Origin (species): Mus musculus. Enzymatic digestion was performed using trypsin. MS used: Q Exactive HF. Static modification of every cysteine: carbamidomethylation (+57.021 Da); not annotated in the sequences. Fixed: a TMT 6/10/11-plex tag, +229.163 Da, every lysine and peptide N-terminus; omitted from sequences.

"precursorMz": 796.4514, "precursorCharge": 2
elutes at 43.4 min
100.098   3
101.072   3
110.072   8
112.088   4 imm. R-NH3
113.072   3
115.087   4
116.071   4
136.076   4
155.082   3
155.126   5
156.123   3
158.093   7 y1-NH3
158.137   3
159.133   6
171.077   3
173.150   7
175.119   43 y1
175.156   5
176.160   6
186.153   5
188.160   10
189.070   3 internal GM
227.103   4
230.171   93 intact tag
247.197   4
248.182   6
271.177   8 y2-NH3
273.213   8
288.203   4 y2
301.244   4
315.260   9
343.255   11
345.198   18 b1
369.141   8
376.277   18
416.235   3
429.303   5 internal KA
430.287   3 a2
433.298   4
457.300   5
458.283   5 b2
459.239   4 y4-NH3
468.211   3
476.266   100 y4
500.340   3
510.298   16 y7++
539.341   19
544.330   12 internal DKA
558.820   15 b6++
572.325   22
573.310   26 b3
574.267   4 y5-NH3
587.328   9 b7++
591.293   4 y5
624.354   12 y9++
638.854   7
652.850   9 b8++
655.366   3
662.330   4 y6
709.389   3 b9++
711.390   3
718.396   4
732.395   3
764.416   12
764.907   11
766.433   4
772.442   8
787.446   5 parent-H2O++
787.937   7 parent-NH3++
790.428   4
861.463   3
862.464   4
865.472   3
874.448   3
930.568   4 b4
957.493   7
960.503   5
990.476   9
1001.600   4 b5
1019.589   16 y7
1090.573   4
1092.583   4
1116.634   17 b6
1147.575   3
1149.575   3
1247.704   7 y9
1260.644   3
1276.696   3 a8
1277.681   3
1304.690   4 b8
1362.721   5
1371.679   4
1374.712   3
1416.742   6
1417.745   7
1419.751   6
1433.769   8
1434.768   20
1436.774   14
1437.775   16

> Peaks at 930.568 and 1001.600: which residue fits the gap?
Observed difference: 71.032. Matching residue: alanine (A). Residue mass: 71.037.

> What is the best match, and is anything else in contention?
DLDKADGMIR (prob. 0.99)